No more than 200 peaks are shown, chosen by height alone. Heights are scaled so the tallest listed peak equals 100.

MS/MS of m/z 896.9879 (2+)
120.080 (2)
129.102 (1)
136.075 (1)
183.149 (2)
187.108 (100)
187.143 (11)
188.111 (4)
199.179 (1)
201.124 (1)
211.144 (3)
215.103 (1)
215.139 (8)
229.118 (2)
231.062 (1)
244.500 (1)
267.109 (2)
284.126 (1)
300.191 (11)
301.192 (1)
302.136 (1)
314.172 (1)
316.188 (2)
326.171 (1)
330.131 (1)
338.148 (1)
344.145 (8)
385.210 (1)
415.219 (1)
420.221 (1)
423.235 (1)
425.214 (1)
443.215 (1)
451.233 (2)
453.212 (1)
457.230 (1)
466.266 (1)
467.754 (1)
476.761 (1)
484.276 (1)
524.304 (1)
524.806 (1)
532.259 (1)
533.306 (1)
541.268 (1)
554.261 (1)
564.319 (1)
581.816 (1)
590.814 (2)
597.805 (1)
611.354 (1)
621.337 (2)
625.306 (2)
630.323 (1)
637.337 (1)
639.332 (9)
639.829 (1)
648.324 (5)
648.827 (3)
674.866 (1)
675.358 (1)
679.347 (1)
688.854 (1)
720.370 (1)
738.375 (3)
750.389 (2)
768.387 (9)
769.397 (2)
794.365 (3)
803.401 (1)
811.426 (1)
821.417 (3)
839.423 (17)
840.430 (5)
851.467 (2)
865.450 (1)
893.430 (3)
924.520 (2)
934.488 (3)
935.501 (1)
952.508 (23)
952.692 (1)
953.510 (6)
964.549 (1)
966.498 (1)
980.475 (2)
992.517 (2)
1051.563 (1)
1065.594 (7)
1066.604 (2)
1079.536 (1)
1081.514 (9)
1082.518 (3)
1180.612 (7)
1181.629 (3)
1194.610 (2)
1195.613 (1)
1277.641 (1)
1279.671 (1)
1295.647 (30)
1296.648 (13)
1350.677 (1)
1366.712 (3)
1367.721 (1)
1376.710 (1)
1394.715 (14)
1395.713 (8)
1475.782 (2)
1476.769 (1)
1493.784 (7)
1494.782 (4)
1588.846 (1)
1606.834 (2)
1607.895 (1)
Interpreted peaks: 187.108 y2 +PA, 300.191 y3 +L, 215.139 b2 +TL, 316.188 b3 +T, 768.387 b7, 839.423 b8 +A, 952.508 b9 +I, 476.761 b9^2+, 1065.594 b10 +L, 1180.612 b11 +D, 590.814 b11^2+, 1295.647 b12 +D, 648.324 b12^2+, 1394.715 b13 +V, 1493.784 b14 +V, 637.337 y12-H2O^2+, 385.210 b4-H2O, 484.276 b5-H2O, 621.337 b6-H2O, 821.417 b8-H2O, 467.754 b9-H2O^2+, 1277.641 b12-H2O, 1376.710 b13-H2O, 688.854 b13-H2O^2+, 1475.782 b14-H2O, 1588.846 b15-H2O, 187.143 a2, 811.426 a8, 924.520 a9, 1366.712 a13, 183.149 internal LP-CO, 201.124 internal LD-CO, 211.144 internal LP, 215.103 internal DV, 229.118 internal LD, 231.062 internal DD, 267.109 internal HE, 314.172 internal EAI, 330.131 internal DDV, 338.148 internal HEA, 344.145 internal LDD, 425.214 internal TSVH, 443.215 internal LDDV, 453.212 internal SVHE, 457.230 internal ILDD, 188.111 y2 isotope, 301.192 y3 isotope, 648.827 b12^2+ isotope, 769.397 b7 isotope, 840.430 b8 isotope, 953.510 b9 isotope, 1066.604 b10 isotope, 1296.648 b12 isotope, 1367.721 a13 isotope, 1395.713 b13 isotope, 1494.782 b14 isotope
Potential peptides:
1. TLTSVHEAILDDVVLPA | secure
PTMs: none | Share of listed intensity explained: 81% | Cleavages seen: 11 of 16 | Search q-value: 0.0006 | Protein: Small ribosomal subunit protein eS7z (RPS7A, Q9C514) | Location: 118-134 | Taxon: Arabidopsis thaliana | Precursor neutral mass: 1791.961 Da | Cleavage: one end was not made by the enzyme | Order taken from the database: T1-L2, S4-E7, P16-A17

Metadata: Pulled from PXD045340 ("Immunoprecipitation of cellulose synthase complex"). The sample was taken from Arabidopsis thaliana. Conditions of this sample: material: seedlings; genotype: expressing LTi6b-GFP; treatment: control bait LTi6b-GFP; time: 10 days old; extract: GFP-Trap immunoprecipitation, on-bead trypsin digest. The protease here was trypsin. Instrument: Q Exactive (fragmentation by HCD).